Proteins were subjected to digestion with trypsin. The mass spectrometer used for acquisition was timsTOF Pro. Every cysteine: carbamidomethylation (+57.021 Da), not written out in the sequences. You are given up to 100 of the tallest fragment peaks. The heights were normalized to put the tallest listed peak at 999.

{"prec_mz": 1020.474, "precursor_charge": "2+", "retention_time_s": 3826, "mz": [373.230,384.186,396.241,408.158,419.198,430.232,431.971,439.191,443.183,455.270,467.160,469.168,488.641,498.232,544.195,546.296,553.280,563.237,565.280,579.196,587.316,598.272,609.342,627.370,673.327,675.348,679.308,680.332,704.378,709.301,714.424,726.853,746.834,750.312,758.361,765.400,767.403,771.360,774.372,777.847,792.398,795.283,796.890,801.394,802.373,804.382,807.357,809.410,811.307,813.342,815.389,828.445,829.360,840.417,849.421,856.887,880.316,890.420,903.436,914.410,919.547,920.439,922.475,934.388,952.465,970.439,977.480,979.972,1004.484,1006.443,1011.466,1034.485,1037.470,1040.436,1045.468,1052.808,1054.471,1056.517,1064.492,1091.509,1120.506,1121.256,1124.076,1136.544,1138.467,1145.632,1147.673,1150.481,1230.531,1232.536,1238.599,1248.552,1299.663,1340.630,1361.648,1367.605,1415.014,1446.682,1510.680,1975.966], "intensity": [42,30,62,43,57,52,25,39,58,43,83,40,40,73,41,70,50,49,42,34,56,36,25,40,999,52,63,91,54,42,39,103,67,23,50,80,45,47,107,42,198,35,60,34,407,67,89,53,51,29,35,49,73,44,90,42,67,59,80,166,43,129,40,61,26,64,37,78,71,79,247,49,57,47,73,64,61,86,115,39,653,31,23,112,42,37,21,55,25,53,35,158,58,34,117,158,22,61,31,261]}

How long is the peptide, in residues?
19 residues in total.

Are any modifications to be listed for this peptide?
The answer is yes: oxidation on M6 and oxidation on M16.

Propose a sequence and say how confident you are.
VIDGFM[+15.9949]IQGGGFEPGM[+15.9949]QPK
Probability correct: 99%

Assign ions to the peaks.
673.327: y_6, 802.373: y_7, 1006.443: y_9, 1120.506: y_11, 1248.552: y_12, 1361.648: y_13, 856.887: y_16²⁺, 914.410: y_17²⁺, 679.308: b_6, 792.398: b_7, 920.439: b_8, 977.480: b_9, 1034.485: b_10, 1091.509: b_11, 1238.599: b_12, 1367.605: b_13, 1045.468: y_10-H2O, 1230.531: y_12-H2O, 774.372: b_7-H2O, 903.436: b_8-NH3, 1446.682: b_14-H2O, 1011.466: prec-H2O²⁺, 467.160: int(DGFM[+15.9949])

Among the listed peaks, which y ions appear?
y6, y7, y9, y11, y12, y13, y16 and y17.